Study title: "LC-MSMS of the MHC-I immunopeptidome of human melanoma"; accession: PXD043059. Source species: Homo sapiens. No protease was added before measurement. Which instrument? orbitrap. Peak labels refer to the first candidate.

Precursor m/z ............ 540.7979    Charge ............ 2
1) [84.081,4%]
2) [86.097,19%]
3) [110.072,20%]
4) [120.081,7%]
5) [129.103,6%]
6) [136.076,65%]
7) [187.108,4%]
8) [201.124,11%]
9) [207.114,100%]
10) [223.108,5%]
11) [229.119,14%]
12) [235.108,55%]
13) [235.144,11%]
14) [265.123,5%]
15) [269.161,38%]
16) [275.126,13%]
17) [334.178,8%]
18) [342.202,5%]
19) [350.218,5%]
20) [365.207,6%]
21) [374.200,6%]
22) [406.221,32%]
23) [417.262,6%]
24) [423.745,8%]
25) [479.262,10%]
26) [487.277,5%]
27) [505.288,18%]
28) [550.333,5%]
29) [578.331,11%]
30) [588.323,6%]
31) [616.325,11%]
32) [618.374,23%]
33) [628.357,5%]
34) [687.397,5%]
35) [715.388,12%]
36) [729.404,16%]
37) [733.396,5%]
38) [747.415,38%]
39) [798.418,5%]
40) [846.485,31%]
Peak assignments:
86.097,immonium L/I
110.072,immonium H
136.076,immonium Y
201.124,VE-CO internal
207.114,a(2)
229.119,VE internal
235.108,b(2)
269.161,y(2)
275.126,HH internal
334.178,b(3)
342.202,VEL internal
350.218,LVH internal
365.207,y(6)-H2O²⁺
406.221,y(3)
423.745,y(7)²⁺
479.262,ELVH internal
487.277,y(4)-H2O
505.288,y(4)
618.374,y(5)
729.404,y(6)-H2O
747.415,y(6)
846.485,y(7)
Rank 1: AYVELVHHI
How sure: 99%
Explained intensity: 82%; Protein: Mitochondrial tRNA methylthiotransferase CDK5RAP1 (CDK5RAP1, Q96SZ6); Location: 421-429; Species: Homo sapiens; Precursor neutral mass: 1079.581 Da; Residues the ladder does not order: A1-Y2, H8-I9